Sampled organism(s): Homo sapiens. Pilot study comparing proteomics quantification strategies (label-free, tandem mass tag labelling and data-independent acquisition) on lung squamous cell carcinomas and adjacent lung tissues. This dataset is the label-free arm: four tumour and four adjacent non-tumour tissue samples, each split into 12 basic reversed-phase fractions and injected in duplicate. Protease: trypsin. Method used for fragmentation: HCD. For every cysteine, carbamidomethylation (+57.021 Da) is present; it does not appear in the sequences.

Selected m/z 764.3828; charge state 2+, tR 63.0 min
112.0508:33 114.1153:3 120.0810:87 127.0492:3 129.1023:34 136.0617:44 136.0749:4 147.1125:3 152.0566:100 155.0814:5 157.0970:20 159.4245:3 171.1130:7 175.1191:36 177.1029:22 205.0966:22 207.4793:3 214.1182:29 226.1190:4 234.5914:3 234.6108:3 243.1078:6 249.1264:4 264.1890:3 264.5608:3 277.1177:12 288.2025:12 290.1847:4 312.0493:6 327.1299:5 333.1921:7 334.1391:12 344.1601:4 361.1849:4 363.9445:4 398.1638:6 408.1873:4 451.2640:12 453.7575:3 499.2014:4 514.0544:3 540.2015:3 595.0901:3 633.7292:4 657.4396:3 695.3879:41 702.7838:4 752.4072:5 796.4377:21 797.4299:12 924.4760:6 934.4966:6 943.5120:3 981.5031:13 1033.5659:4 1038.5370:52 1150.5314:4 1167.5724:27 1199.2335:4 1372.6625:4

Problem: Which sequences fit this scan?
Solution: [+43.0058]-LGFEGGQTPFYIR
Match probability: 99%
Alternatives: none close

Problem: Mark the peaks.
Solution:
120.0810 immonium F
1038.5370 y9
695.3879 y5
175.1191 y1
129.1023 a1
214.1182 b2
1167.5724 y10
205.0966 internal GF
177.1029 internal GF-28
796.4377 y6
157.0970 b1
981.5031 y8
334.1391 internal GFE
288.2025 y2
451.2640 y3
277.1177 internal FE
333.1921 a3
924.4760 y7
243.1078 internal GGQ
136.0749 immonium Y
1150.5314 y10-17
361.1849 b3

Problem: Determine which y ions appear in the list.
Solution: y1, y2, y3, y5, y6, y7, y8, y9 and y10.

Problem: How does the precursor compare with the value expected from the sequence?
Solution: The mass error is -0.5 ppm, as the calculated m/z is 764.3832.

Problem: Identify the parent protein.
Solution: Large ribosomal subunit protein uL15m (MRPL15, Q9P015), residues 65 to 77.